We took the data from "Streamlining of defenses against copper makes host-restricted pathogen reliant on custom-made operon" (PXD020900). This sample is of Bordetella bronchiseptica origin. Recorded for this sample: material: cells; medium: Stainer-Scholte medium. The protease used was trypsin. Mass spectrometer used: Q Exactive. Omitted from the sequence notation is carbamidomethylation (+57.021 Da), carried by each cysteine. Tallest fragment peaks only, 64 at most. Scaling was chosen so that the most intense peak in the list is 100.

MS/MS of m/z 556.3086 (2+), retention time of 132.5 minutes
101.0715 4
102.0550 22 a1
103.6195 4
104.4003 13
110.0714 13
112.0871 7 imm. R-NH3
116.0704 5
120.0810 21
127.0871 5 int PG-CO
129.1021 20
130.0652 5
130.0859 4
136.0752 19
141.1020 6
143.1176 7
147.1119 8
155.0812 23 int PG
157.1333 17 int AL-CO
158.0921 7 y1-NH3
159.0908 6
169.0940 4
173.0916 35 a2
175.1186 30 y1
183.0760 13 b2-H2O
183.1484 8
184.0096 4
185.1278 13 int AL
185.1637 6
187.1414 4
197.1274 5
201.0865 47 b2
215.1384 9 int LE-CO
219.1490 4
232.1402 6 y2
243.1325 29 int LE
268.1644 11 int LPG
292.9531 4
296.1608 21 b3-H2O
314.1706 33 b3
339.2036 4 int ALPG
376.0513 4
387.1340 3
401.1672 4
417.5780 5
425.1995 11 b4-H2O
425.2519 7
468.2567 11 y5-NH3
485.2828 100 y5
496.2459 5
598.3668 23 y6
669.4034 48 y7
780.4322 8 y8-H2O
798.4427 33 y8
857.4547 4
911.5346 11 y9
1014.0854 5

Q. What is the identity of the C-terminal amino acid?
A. R, arginine.

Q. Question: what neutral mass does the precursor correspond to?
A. The value is 1110.603 Da, the product of (m/z − 1.00728) and 2.

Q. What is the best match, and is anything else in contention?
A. EALEALPGVGR - 99%

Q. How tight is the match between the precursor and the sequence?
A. Theory gives m/z 556.3089; the error is then -0.6 ppm.